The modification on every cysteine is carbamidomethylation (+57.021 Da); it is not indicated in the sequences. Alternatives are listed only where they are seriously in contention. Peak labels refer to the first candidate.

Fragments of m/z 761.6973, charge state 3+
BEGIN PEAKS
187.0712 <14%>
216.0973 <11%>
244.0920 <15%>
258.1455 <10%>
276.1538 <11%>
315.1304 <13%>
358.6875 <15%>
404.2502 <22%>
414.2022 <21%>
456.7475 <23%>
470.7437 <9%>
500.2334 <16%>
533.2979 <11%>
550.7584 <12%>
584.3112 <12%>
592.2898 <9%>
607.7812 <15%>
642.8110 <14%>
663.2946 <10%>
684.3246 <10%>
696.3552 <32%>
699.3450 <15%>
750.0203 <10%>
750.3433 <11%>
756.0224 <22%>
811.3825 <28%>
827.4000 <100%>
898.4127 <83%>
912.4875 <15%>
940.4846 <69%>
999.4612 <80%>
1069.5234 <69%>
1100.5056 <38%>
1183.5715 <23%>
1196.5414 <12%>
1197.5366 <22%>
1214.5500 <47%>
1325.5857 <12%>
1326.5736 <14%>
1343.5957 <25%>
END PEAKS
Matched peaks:
- y2, 276.1538
- y3, 404.2502
- y4, 533.2979
- y5, 696.3552
- y6, 811.3825
- y7, 898.4127
- y8, 999.4612
- y8^2, 500.2334
- y9, 1100.5056
- y9^2, 550.7584
- y10, 1214.5500
- y10^2, 607.7812
- y11, 1343.5957
- b2, 187.0712
- b3, 315.1304
- b5, 584.3112
- b6, 699.3450
- b7, 827.4000
- b7^2, 414.2022
- b8, 940.4846
- b8^2, 470.7437
- b9, 1069.5234
- b10, 1183.5715
- b10^2, 592.2898
- b11^2, 642.8110
- y2-H2O, 258.1455
- y10-H2O, 1196.5414
- y10-NH3, 1197.5366
- y11-H2O, 1325.5857
- y11-NH3, 1326.5736
- y11-H2O^2, 663.2946
- b12-H2O^2, 684.3246
- a8, 912.4875
- precursor-NH3^3, 756.0224
- internal NT, 216.0973
- internal DQ, 244.0920
Leading candidate: ADQLRDQIENTTSDYEKEK - 0.99
PTMs: none
Precursor mass error: +1.7 ppm
Share of listed intensity explained: 94%
Source protein: Heat shock protein 60 (100114031, A0A7M7G1E7)
Location: 368-386

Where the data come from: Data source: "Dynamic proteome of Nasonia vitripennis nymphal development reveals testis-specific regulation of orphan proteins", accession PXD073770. Source organism: Nasonia vitripennis. For digestion, trypsin was used. The instrument in this experiment was Q Exactive HF.